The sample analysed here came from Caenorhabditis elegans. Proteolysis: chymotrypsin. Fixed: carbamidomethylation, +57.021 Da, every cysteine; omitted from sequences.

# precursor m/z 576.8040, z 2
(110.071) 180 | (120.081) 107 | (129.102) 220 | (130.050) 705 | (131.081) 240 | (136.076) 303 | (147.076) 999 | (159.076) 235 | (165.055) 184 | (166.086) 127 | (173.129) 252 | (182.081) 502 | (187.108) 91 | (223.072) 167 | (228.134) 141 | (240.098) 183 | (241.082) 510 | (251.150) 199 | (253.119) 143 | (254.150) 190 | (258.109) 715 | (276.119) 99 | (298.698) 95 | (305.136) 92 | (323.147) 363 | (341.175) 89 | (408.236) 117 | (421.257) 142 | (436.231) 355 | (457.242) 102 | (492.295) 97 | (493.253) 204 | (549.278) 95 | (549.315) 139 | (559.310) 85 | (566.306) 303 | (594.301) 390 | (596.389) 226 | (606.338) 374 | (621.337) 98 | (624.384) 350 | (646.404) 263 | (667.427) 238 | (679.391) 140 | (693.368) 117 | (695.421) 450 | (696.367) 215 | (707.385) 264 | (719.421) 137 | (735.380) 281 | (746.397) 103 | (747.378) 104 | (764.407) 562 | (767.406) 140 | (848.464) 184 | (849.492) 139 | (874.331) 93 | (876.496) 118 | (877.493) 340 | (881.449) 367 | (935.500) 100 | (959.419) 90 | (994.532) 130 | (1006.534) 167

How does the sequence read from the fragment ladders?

A precursor at m/z 576.8040 with charge 2+ means a neutral mass of 1151.593 Da.

y series, read from the C-terminus, starting from water plus a proton (19.018):
y1 147.076: +128.058 = Q
y2 276.119: +129.043 = E
y 559.310: +283.191 = a stretch that the mass alone does not identify
y 696.367: +137.057 = H
y 767.406: +71.039 = A
y 881.449: +114.043 = N
y 994.532: +113.083 = L/I
Last y -> MH+ (whole peptide): 158.07 = a gap that could be A + S, or G + T

From a start of one proton (1.007), the b ions read from the N-terminal end:
b2 159.076: +158.069 = a gap that could be A + S, or G + T
b 457.242: +298.166 = a stretch that the mass alone does not identify
b 594.301: +137.059 = H
b 707.385: +113.084 = L/I
b 764.407: +57.022 = G
b 877.493: +113.086 = L/I
b 1006.534: +129.041 = E
From the last b ion to the whole peptide (MH+ - H2O): 128.06 = Q

Combined: <158.069>LNAHLGLEQ. These steps give only the mass of each gap. I and L are not distinguished.

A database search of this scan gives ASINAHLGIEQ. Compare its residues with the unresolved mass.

AS accounts for the 158.069 gap (calc. 158.069).
Whole peptide: calculated 1151.593 Da, measured 1151.593.

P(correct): 0.99
Ion assignments:
* 110.07 = Imm-H
* 130.05 = y1-NH3
* 131.08 = a2
* 147.08 = y1
* 159.08 = b2
* 228.13 = internal-IN
* 251.15 = internal-HL
* 254.15 = b3-H2O
* 258.11 = y2-H2O
* 276.12 = y2
* 323.15 = internal-NAH
* 421.26 = internal-HLGI
* 436.23 = internal-INAH
* 457.24 = b5
* 559.31 = y5
* 566.31 = a6
* 594.30 = b6
* 679.39 = a7
* 696.37 = y6
* 707.39 = b7
* 746.40 = b8-H2O
* 747.38 = b8-NH3
* 764.41 = b8
* 767.41 = y7
* 849.49 = a9
* 877.49 = b9
* 881.45 = y8
* 994.53 = y9
* 1006.53 = b10